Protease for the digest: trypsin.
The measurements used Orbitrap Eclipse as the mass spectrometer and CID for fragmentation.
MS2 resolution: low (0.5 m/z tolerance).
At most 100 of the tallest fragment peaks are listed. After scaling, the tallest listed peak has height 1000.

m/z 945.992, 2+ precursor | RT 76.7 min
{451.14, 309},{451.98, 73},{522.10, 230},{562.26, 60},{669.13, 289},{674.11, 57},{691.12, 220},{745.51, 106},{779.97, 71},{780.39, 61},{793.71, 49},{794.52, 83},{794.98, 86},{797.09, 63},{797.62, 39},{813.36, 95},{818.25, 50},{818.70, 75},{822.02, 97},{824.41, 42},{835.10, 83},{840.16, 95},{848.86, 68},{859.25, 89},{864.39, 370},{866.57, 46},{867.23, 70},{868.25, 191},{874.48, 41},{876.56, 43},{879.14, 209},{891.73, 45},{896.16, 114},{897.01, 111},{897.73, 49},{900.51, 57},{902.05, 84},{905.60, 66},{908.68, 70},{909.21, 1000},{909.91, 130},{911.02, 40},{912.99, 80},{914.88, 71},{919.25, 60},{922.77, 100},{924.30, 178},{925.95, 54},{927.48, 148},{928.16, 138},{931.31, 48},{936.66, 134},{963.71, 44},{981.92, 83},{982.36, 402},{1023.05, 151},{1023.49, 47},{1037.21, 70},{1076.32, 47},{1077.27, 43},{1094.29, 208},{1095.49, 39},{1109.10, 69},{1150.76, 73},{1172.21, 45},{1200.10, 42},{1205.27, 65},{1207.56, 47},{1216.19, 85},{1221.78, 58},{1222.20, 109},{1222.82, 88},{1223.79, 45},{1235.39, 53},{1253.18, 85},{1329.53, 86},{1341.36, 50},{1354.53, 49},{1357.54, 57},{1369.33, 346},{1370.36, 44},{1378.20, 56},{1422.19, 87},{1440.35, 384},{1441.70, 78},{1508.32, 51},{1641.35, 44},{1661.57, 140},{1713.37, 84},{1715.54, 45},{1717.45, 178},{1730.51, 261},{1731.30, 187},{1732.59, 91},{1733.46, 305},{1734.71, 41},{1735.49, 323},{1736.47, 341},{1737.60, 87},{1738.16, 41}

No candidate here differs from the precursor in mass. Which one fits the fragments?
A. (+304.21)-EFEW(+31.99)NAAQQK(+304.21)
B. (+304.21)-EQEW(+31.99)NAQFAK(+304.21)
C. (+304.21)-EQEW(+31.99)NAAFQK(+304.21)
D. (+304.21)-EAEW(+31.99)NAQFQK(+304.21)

Answer: B

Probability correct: 0.90
Interpreted peaks: 451.14 = y1, 451.98 = y1+i, 522.10 = y2, 669.13 = y3, 674.11 = b3-NH3, 691.12 = b3, 868.25 = y5, 909.21 = b4, 936.66 = parent-H2O^2, 982.36 = y6, 1076.32 = b6-H2O, 1094.29 = b6, 1205.27 = b7-NH3, 1222.20 = b7, 1329.53 = y8, 1341.36 = a8, 1369.33 = b8, 1370.36 = b8+i, 1440.35 = b9